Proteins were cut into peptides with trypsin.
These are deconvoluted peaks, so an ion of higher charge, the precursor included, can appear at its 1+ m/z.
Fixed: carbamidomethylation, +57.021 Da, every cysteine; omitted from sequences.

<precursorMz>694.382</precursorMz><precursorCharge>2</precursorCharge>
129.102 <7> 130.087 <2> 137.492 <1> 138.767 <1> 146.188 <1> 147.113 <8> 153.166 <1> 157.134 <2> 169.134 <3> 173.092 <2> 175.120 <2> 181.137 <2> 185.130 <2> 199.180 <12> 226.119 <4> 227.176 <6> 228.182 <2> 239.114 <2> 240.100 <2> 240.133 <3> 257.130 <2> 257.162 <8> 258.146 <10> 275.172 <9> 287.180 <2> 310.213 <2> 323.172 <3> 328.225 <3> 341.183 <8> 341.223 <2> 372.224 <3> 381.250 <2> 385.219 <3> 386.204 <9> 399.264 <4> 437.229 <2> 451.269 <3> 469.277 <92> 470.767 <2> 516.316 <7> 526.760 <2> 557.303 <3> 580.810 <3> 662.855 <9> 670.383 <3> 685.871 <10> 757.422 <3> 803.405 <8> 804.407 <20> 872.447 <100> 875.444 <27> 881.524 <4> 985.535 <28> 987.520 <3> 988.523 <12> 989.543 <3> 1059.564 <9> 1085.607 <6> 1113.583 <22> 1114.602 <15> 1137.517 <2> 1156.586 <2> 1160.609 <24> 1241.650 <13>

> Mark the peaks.
147.113 [y1 +K] | 275.172 [y2 +Q] | 516.316 [y4 +IQ] | 185.130 [b2 +AL] | 341.223 [b3 +R] | 557.303 [b5 +DT] | 670.383 [b6 +I] | 757.422 [b7 +S] | 872.447 [b8 +D] | 985.535 [b9 +I] | 1113.583 [b10 +Q] | 1241.650 [b11 +Q] | 129.102 [y1-H2O] | 130.087 [y1-NH3] | 257.162 [y2-H2O] | 258.146 [y2-NH3] | 385.219 [y3-H2O] | 386.204 [y3-NH3] | 157.134 [a2] | 685.871 [precursor-NH3 2+]

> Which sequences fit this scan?
ALRDTISDIQQK, 0.99

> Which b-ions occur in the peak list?
b2, b3, b5, b6, b7, b8, b9, b10 and b11.